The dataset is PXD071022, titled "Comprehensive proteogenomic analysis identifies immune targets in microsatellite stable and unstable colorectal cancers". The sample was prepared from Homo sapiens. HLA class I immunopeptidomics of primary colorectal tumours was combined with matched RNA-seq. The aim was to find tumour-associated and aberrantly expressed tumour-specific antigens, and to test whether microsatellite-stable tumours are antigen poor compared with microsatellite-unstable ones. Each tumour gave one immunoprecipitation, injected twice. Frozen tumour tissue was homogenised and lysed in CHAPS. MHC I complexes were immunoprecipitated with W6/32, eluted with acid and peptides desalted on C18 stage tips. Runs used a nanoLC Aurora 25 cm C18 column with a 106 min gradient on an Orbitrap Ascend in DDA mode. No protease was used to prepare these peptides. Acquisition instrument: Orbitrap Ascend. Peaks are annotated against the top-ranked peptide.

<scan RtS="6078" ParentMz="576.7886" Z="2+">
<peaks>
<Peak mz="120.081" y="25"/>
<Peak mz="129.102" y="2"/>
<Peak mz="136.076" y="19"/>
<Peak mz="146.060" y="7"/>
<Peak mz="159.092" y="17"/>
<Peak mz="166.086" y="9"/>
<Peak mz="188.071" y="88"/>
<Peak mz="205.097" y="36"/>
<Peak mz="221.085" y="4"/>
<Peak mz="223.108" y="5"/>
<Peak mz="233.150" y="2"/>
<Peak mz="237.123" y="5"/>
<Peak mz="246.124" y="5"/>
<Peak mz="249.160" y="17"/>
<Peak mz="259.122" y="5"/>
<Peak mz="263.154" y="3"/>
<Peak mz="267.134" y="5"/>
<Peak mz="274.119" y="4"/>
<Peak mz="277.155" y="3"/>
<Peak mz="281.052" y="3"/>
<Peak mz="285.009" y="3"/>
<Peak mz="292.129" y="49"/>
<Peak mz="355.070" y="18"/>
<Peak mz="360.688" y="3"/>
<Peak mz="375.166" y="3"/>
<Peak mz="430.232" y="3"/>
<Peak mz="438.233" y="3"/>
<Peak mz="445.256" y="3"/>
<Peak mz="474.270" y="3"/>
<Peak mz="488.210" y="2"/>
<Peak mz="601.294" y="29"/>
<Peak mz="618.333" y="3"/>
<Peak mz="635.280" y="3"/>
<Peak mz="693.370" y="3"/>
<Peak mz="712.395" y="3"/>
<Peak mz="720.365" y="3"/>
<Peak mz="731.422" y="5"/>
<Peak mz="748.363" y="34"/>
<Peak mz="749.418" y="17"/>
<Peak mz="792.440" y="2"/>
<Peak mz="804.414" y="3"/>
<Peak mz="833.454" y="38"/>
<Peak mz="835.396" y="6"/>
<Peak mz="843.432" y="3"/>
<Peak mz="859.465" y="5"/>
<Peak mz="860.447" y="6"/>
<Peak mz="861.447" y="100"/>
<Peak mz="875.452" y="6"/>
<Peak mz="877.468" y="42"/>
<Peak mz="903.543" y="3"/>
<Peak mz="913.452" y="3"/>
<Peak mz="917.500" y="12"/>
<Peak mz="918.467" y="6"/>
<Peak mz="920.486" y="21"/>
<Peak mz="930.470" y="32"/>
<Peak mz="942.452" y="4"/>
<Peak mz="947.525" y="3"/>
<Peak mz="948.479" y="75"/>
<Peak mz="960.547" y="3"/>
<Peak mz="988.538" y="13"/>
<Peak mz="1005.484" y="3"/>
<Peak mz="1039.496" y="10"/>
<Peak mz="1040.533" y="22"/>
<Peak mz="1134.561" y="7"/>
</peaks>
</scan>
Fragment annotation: {"y1 +W": 205.10, "y2 +S": 292.13, "b5": 601.29, "b6 +F": 748.36, "b7 +L": 861.45, "b8 +S": 948.48, "y2-H2O": 274.12, "b7-H2O": 843.43, "b8-H2O": 930.47, "a6": 720.37, "a7": 833.45, "a8": 920.49, "internal-SRED": 488.21, "immonium F": 120.08, "immonium W": 159.09}
Proposed peptide: LSREDFLSW
Estimated confidence: confident
Calculated monoisotopic mass: 1151.5611 Da; Error: +1.3 ppm; Share of listed intensity explained: 53%; Protein match: Solute carrier family 38 member 6 (SLC38A6, Q8IZM9)
Looks chimeric with: IYQGRLWAF, 2+, precursor 577.31. Ions: y1 166.09, y2 237.12, b2 277.16, b5 618.33, b6 731.42, y7 877.47, b7 917.50, b8 988.54, y8 1040.53